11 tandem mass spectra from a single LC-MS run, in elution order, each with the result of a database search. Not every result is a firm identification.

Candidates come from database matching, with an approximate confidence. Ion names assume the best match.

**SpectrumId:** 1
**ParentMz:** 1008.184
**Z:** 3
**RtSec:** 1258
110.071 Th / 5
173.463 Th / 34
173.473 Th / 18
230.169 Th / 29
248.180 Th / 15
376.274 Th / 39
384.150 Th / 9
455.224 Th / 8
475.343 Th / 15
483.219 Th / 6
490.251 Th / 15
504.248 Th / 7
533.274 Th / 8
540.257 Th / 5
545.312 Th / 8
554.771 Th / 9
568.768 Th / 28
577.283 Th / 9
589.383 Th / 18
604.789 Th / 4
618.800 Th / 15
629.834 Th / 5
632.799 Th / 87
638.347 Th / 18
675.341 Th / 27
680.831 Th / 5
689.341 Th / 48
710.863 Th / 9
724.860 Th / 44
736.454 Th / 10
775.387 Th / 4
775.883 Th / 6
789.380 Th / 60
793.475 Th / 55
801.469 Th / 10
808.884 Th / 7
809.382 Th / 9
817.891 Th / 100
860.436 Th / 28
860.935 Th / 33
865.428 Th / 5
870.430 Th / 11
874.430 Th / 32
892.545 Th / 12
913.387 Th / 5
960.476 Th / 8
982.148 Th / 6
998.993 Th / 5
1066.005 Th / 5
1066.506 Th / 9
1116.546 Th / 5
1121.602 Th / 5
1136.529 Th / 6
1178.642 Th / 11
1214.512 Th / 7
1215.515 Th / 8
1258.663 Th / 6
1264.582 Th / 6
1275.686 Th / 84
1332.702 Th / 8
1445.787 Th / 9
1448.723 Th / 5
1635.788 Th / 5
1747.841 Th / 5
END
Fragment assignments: 376.274 y1; 475.343 y2; 589.383 y3; 736.454 y4; 793.475 y5; 892.545 y6; 1121.602 y8; 1178.642 y9; 1275.686 y10; 638.347 y10++; 1445.787 y12; 545.312 b3; 870.430 b5; 504.248 b6++; 1136.529 b7; 568.768 b7++; 1264.582 b8; 632.799 b8++; 689.341 b9++; 1448.723 b10; 724.860 b10++; 789.380 b11++; 817.891 b12++; 874.430 b13++; 1066.005 b17++; 1258.663 y10-NH3; 629.834 y10-NH3++; 680.831 b9-NH3++; 808.884 b12-H2O++; 809.382 b12-NH3++; 865.428 b13-H2O++; 384.150 internal PGDN; 483.219 internal PGDNV; 110.071 imm H; 230.169 intact tag; 1066.506 b17++ isotope
Potential peptides:
1. (+229.16)-SVEMH(+57.02)HEQLAEGLPGDNVGFNVK(+229.16) - weak
2. (+229.16)-SVEM(+57.02)HHEQLAEGLPGDNVGFNVK(+229.16) - very weak
Positional isomers that this scan does not fully resolve.

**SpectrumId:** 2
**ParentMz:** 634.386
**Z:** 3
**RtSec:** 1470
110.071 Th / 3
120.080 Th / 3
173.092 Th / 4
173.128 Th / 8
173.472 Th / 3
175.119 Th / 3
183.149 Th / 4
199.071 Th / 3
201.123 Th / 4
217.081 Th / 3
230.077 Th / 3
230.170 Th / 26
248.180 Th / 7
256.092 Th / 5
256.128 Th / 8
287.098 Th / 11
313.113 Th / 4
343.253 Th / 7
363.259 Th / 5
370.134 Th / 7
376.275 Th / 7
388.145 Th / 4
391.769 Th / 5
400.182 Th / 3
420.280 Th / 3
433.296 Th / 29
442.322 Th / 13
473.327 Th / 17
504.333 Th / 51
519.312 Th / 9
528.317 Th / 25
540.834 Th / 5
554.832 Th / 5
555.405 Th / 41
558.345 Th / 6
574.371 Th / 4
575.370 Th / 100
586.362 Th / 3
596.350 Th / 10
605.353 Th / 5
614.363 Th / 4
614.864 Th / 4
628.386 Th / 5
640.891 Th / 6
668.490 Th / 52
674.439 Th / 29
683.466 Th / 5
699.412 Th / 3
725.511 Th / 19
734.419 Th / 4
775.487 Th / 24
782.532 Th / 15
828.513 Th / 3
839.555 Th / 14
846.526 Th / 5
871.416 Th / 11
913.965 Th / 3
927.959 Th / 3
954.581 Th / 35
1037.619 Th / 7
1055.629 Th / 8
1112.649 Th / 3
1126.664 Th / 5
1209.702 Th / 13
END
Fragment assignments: none
Potential peptides: unassigned

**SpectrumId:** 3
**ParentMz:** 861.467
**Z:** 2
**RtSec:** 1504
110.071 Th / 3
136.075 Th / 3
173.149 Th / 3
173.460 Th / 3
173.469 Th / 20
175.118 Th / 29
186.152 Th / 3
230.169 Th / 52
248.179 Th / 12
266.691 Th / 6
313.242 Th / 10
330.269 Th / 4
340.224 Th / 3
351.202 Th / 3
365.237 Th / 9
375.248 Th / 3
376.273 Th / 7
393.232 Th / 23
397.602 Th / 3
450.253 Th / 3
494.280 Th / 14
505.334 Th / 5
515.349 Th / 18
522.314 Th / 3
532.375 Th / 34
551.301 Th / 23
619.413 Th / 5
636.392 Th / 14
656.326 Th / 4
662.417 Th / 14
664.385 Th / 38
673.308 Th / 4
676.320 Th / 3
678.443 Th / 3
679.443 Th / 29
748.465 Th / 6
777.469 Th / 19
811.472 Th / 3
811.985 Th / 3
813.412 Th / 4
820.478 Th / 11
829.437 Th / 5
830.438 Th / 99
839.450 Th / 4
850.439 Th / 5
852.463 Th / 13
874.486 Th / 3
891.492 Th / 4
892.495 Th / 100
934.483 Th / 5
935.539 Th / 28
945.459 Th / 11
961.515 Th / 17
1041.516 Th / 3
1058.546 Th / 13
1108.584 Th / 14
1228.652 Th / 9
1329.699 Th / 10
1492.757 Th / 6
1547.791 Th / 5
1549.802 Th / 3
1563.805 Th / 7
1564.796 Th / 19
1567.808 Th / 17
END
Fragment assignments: 175.118 y1; 532.375 y2; 679.443 y3; 830.438 y4; 945.459 y5; 1058.546 y6; 1228.652 y8; 1329.699 y9; 393.232 b1; 494.280 b2; 551.301 b3; 664.385 b4; 777.469 b5; 892.495 b6; 515.349 y2-NH3; 662.417 y3-NH3; 813.412 y4-NH3; 1041.516 y6-NH3; 874.486 b6-H2O; 365.237 a1; 636.392 a4; 852.463 parent-H2O++; 505.334 internal FK(+229.16); 656.326 internal C(+47.98)FK(+229.16); 136.075 imm Y; 230.169 intact tag
Potential peptides:
1. (+229.16)-YTGIIDC(+47.98)FK(+229.16)R - strong
Chemical formula: C71[13C]8H126N16[15N]2O22S
Theoretical neutral mass: 1720.9224 Da
Taxon: Chaetomium thermophilum

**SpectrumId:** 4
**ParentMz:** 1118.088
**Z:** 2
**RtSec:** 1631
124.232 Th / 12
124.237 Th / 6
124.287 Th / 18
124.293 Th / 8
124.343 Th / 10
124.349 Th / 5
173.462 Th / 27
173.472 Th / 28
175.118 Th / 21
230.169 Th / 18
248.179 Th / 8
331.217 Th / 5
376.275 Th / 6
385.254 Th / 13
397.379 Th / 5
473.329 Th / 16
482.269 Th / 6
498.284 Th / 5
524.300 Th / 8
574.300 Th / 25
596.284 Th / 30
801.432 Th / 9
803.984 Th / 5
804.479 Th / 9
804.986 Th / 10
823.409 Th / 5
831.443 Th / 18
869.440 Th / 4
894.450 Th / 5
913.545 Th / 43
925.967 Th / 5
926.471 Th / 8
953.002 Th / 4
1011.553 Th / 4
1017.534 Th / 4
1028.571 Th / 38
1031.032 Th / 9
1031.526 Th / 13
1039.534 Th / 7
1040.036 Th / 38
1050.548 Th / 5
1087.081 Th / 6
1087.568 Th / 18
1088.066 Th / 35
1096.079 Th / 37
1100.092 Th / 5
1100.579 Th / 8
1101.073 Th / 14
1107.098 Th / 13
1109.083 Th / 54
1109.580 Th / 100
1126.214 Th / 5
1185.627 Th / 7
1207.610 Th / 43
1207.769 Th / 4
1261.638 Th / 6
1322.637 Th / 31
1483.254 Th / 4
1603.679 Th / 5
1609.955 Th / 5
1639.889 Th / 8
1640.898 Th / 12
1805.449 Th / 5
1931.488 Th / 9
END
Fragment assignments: 175.118 y1; 385.254 y3; 913.545 y8; 1028.571 y9; 831.443 y15++; 331.217 b1; 574.300 b3; 801.432 b5; 1207.610 b9; 1322.637 b10; 482.269 y4-NH3; 1011.553 y9-NH3; 1109.083 parent-H2O++; 1109.580 parent-NH3++; 230.169 intact tag
Potential peptides:
1. (+229.16)-TQDVQIVGDDLTVTNPLR and a sodium ion in place of a proton (+21.982 Da), position not fixed by the fragments - weak

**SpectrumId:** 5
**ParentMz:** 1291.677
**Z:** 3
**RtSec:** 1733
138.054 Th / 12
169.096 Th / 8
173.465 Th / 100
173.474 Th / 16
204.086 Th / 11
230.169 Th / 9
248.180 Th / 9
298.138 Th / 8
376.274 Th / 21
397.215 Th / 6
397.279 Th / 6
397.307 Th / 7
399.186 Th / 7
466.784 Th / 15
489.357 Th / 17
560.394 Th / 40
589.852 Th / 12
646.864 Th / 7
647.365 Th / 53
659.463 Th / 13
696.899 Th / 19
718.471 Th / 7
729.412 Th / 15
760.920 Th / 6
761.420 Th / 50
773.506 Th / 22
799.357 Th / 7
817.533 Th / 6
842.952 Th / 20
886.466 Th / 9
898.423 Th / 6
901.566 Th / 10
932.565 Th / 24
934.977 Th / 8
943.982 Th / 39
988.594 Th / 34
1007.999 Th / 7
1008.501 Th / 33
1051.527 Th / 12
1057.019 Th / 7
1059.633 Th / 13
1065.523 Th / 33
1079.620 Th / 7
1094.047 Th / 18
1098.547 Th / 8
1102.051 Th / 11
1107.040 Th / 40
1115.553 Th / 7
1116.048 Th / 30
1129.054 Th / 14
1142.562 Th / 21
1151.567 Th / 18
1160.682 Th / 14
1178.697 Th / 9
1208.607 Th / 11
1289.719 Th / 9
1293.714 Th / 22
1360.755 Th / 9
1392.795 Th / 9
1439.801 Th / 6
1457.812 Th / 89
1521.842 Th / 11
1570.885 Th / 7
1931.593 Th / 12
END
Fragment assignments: 376.274 y1; 489.357 y2; 560.394 y3; 659.463 y4; 773.506 y5; 901.566 y6; 988.594 y7; 1059.633 y8; 1160.682 y9; 1289.719 y10; 1360.755 y11; 1457.812 y12; 729.412 y12++; 1570.885 y13; 718.471 b2; 817.533 b3; 932.565 b4; 466.784 b4++; 1079.620 b5; 1178.697 b6; 589.852 b6++; 1293.714 b7; 647.365 b7++; 1392.795 b8; 696.899 b8++; 1521.842 b9; 761.420 b9++; 842.952 b10++; 886.466 b11++; 943.982 b12++; 1008.501 b13++; 1065.523 b14++; 1116.048 b15++; 1151.567 b16++; 1439.801 y12-H2O; 934.977 b12-H2O++; 1057.019 b14-NH3++; 1107.040 b15-H2O++; 1142.562 b16-H2O++; 169.096 internal PA; 298.138 internal PAE; 399.186 internal PAET; 230.169 intact tag
Potential peptides:
1. (+229.16)-MK(+229.16)VDFVDVEYSDENTALPAETASQNVALK(+229.16) picked at isotope +1 - very strong
Chemical formula: C162[13C]12H278N37[15N]3O56S
Theoretical neutral mass: 3871.0170 Da
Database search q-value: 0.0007
Taxon: Chaetomium thermophilum

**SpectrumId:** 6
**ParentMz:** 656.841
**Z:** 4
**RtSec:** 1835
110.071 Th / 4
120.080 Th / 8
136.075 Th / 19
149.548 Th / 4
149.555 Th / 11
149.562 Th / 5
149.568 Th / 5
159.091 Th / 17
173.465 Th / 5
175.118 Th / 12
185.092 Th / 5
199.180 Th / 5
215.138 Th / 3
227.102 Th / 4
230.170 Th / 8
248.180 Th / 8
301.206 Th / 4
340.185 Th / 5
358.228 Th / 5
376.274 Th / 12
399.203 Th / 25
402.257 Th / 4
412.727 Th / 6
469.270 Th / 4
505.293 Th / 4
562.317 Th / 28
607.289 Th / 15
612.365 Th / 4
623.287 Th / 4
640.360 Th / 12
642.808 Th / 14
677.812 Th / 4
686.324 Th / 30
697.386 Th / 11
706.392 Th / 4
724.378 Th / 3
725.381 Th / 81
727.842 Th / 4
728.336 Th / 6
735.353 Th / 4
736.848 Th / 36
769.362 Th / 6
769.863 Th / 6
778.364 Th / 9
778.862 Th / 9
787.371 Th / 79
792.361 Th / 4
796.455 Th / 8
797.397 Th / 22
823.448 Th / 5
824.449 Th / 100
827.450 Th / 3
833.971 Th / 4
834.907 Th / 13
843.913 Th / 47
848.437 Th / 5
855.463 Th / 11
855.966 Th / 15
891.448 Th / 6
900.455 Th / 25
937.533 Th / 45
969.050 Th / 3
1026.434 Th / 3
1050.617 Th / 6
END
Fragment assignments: 175.118 y1; 402.257 y3; 797.397 y6; 399.203 y6++; 607.289 y10++; 642.808 y11++; 686.324 y12++; 736.848 y13++; 787.371 y14++; 843.913 y15++; 900.455 y16++; 358.228 b1; 505.293 b2; 562.317 b3; 725.381 b4; 824.449 b5; 937.533 b6; 1050.617 b7; 1026.434 y8-NH3; 677.812 y12-NH3++; 727.842 y13-H2O++; 728.336 y13-NH3++; 778.364 y14-H2O++; 778.862 y14-NH3++; 834.907 y15-H2O++; 891.448 y16-H2O++; 697.386 a4; 796.455 a5; 215.138 internal LT; 110.071 imm H; 120.080 imm F; 136.075 imm Y; 230.170 intact tag
Potential peptides:
1. (+229.16)-QFGYVILTTSAGIMDHEEARR picked at isotope +1 - very strong
Chemical formula: C112[13C]4H184N31[15N]O35S
Theoretical neutral mass: 2622.3427 Da
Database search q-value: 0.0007
Taxon: Chaetomium thermophilum

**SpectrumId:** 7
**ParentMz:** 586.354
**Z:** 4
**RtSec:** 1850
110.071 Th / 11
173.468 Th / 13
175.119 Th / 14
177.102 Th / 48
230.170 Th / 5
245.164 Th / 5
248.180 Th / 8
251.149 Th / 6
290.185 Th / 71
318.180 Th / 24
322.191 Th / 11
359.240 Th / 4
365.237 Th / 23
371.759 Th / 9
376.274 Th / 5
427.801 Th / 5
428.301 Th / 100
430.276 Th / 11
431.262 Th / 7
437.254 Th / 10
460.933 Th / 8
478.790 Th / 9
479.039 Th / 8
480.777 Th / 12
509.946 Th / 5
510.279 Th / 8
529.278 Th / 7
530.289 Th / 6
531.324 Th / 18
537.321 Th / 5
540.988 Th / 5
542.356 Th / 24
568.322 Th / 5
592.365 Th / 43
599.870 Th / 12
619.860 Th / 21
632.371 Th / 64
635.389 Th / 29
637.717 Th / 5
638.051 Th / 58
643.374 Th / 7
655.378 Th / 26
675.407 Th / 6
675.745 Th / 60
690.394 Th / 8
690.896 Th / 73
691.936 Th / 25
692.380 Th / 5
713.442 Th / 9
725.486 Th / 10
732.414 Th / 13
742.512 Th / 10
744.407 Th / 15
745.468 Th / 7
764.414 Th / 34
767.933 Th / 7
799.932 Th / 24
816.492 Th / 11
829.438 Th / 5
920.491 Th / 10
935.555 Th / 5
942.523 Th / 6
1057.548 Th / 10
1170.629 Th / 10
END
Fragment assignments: 175.119 y1; 742.512 y4; 371.759 y4++; 428.301 y5++; 542.356 y7++; 599.870 y8++; 635.389 y9++; 691.936 y10++; 480.777 b5++; 537.321 b6++; 744.407 b10++; 725.486 y4-NH3; 110.071 imm H; 230.170 intact tag
Potential peptides:
1. (+229.16)-FILH(+57.02)YIADLDIPIK(+229.16)R - moderate

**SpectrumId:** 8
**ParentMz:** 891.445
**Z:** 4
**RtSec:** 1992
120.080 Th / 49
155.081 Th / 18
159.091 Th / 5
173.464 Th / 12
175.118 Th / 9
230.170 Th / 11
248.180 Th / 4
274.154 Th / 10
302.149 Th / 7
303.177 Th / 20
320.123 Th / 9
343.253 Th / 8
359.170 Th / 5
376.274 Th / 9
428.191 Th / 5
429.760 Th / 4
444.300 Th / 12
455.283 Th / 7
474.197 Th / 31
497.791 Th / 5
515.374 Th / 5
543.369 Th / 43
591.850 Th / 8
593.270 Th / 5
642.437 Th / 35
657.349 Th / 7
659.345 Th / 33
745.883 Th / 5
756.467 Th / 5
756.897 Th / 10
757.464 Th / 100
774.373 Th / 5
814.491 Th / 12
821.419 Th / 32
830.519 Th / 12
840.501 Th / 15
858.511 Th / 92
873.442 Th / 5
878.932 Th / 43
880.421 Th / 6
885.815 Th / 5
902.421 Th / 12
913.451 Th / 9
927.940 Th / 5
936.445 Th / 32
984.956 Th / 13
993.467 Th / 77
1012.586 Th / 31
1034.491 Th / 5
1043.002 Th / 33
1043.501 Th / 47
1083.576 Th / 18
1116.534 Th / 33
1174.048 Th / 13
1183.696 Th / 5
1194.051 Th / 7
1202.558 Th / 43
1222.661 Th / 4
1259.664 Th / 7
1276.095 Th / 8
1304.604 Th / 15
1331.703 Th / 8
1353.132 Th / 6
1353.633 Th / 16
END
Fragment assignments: 175.118 y1; 303.177 y2; 659.345 y5; 774.373 y6; 873.442 y7; 1083.576 y9; 756.897 y12++; 821.419 y13++; 878.932 y14++; 936.445 y15++; 993.467 y16++; 1043.002 y17++; 1116.534 y18++; 1174.048 y19++; 1202.558 y20++; 1276.095 y21++; 1304.604 y22++; 1353.132 y23++; 902.421 y23+++; 343.253 b1; 444.300 b2; 543.369 b3; 642.437 b4; 757.464 b5; 858.511 b6; 1012.586 b8; 1331.703 b11; 1222.661 y10-NH3; 927.940 y15-NH3++; 984.956 y16-NH3++; 1034.491 y17-NH3++; 1194.051 y20-NH3++; 840.501 b6-H2O; 515.374 a3; 830.519 a6; 155.081 internal PG; 302.149 internal PGF; 320.123 internal FGD; 359.170 internal PGFG; 474.197 internal PGFGD; 120.080 imm F; 159.091 imm W; 230.170 intact tag; 1043.501 y17++ isotope; 1353.633 y23++ isotope
Potential peptides:
1. (+229.16)-LTVVDTPGFGDFVNN(+0.98)DESWRPIVDNIEQR - very strong
Chemical formula: C155[13C]4H241N40[15N]O52
Theoretical neutral mass: 3561.7579 Da
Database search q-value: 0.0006
Taxon: Chaetomium thermophilum

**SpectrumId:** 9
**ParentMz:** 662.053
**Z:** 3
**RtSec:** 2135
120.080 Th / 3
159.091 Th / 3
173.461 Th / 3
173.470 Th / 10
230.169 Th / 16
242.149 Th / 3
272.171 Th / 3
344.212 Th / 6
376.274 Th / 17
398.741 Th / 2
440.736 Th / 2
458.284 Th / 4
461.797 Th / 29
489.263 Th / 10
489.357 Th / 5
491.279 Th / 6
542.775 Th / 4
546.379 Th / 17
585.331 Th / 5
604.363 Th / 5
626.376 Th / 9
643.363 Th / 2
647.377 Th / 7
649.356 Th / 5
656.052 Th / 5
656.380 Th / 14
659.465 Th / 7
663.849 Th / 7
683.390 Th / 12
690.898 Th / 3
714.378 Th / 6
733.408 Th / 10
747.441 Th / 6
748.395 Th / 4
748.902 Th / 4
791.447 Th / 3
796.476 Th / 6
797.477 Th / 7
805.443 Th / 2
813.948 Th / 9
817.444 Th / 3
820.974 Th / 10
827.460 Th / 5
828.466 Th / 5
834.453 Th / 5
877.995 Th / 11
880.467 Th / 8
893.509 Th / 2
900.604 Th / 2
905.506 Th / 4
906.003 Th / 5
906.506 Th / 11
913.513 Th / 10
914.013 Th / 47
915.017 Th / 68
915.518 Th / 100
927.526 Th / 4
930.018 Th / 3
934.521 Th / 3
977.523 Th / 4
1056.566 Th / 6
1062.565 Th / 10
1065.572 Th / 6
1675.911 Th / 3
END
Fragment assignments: 376.274 y1; 489.357 y2; 546.379 y3; 659.465 y4; 900.604 y6; 626.376 y9++; 690.898 y10++; 747.441 y11++; 820.974 y12++; 344.212 b1; 491.279 b2; 604.363 b3; 733.408 b4; 834.453 b5; 915.518 b6-H2O; 656.052 parent-H2O+++; 656.380 parent-NH3+++; 120.080 imm F; 230.169 intact tag
Potential peptides:
1. (+229.16)-NFLETVELQIGLK(+229.16) plus a sodium ion in place of a proton (+21.982 Da), site not determined - strong
Taxon: Chaetomium thermophilum

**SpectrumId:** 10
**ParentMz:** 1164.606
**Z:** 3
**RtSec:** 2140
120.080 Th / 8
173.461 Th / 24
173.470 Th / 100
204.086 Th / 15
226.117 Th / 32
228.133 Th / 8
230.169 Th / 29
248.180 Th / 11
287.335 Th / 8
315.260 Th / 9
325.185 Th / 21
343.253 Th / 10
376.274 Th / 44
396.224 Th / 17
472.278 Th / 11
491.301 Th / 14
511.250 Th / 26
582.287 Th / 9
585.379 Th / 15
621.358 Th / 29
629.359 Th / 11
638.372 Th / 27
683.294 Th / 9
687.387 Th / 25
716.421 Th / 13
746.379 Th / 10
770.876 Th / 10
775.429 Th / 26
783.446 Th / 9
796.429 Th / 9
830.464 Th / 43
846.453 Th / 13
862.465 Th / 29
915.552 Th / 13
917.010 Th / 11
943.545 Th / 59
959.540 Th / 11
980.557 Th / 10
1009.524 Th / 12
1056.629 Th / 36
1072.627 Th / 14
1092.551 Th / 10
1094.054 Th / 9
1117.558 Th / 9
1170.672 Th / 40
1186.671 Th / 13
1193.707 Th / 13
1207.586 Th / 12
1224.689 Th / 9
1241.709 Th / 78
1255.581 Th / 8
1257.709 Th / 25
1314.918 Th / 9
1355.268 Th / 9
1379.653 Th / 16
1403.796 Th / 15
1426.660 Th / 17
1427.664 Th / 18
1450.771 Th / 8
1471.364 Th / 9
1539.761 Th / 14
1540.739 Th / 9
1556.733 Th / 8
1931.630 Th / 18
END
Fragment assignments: 376.274 y1; 491.301 y2; 638.372 y3; 775.429 y4; 862.465 y5; 1009.524 y6; 343.253 b1; 585.379 b3; 716.421 b4; 830.464 b5; 943.545 b6; 1056.629 b7; 1170.672 b8; 1241.709 b9; 1207.586 y8-CH4SO; 1224.689 b9-NH3; 315.260 a1; 915.552 a6; 325.185 internal PQV; 396.224 internal INAP; 511.250 internal PQVAD; 582.287 internal PQVADA; 120.080 imm F; 230.169 intact tag
Potential peptides:
1. (+229.16)-LLEMNLINAPQVADAILGNDM(+15.99)FSHFDK(+229.16) picked at isotope +1 - moderate
2. (+229.16)-LLEMNLINAPQVADAILGN(+0.98)DM(+15.99)FSHFDK(+229.16) - very weak
3. (+229.16)-LLEMNLINAP(+15.99)QVADAILGNDMFSHFDK(+229.16) picked at isotope +1 - very weak
Taxon: Chaetomium thermophilum

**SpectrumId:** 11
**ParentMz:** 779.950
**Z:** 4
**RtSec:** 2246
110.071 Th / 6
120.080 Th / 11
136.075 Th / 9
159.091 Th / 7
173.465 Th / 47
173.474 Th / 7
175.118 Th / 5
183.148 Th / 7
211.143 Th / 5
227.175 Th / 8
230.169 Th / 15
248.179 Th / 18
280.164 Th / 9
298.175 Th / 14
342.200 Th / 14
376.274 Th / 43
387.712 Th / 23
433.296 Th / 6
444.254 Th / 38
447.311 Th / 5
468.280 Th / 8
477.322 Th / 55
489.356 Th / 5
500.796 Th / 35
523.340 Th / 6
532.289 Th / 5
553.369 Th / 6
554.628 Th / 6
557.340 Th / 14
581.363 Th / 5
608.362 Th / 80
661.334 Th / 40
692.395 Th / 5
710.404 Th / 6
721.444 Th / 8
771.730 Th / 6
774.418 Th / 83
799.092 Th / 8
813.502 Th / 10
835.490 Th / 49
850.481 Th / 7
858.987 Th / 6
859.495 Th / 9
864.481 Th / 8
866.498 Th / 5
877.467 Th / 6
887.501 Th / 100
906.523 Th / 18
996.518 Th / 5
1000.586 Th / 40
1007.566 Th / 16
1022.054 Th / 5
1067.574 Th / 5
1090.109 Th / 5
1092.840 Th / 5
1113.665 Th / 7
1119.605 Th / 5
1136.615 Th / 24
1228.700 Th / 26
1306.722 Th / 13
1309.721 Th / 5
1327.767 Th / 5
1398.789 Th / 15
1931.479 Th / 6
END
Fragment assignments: 376.274 y1; 477.322 y2; 608.362 y3; 721.444 y4; 835.490 y6; 906.523 y7; 1007.566 y8; 1136.615 y9; 1306.722 y11; 710.404 y12++; 858.987 y15++; 532.289 b3; 661.334 b4; 774.418 b5; 887.501 b6; 1000.586 b7; 1113.665 b8; 1228.700 b9; 1327.767 b10; 1398.789 b11; 850.481 y15-NH3++; 183.148 internal PL-CO; 211.143 internal PL; 227.175 internal IL; 280.164 internal PLS-H2O; 298.175 internal PLS; 342.200 internal LLD; 468.280 internal PLSLG; 581.363 internal PLSLGI; 230.169 intact tag; 859.495 y15++ isotope
Potential peptides:
1. (+229.16)-STNEILLLDVAPLSLGIETAGGIMTK(+229.16) picked at isotope +2 - very strong
Chemical formula: C133[13C]8H242N30[15N]2O43S
Theoretical neutral mass: 3113.7663 Da
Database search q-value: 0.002
Taxon: Chaetomium thermophilum

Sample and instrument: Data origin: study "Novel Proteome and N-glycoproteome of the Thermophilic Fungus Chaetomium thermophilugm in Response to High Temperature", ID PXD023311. The biological source of the sample is Thermochaetoides thermophila. Sample details: strain: CGMCC 3.17990; material: mycelium; medium: CCM medium; time: 3 days growth; temperature: 30, 50 and 55 °C mixed in one TMT set; fraction: 14. Digestion: trypsin. The spectra come from Q Exactive Plus, and fragmentation was by HCD.